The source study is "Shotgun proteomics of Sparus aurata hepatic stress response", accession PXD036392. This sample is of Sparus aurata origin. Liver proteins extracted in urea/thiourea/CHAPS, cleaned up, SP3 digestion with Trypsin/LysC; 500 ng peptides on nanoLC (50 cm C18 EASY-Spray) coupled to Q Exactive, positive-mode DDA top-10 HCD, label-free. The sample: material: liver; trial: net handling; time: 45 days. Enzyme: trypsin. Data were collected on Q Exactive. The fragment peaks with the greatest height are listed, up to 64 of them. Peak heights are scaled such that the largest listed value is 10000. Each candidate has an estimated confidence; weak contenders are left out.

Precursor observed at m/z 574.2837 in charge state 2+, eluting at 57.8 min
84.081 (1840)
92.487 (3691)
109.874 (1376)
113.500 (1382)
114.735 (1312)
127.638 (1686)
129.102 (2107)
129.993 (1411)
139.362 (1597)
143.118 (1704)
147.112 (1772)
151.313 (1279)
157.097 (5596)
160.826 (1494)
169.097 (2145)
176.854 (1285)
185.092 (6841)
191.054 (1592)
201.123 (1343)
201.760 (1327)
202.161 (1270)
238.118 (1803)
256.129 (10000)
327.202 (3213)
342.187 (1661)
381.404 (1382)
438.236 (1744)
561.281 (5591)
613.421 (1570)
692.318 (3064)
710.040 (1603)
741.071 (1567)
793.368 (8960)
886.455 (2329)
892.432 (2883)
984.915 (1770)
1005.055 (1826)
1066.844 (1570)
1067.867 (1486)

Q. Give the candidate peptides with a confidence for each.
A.
- SPAVTMPTMGR (0.99)

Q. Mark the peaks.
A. 157.097 -> a(2), 169.097 -> int. PA, 185.092 -> b(2), 201.123 -> int. VT, 238.118 -> b(3)-H2O, 256.129 -> b(3), 438.236 -> b(5)-H2O, 561.281 -> y(5), 692.318 -> y(6), 793.368 -> y(7), 892.432 -> y(8)

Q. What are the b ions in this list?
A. b2 and b3.

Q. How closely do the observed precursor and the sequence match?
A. Against the calculated m/z of 574.2836, the error is +0.3 ppm.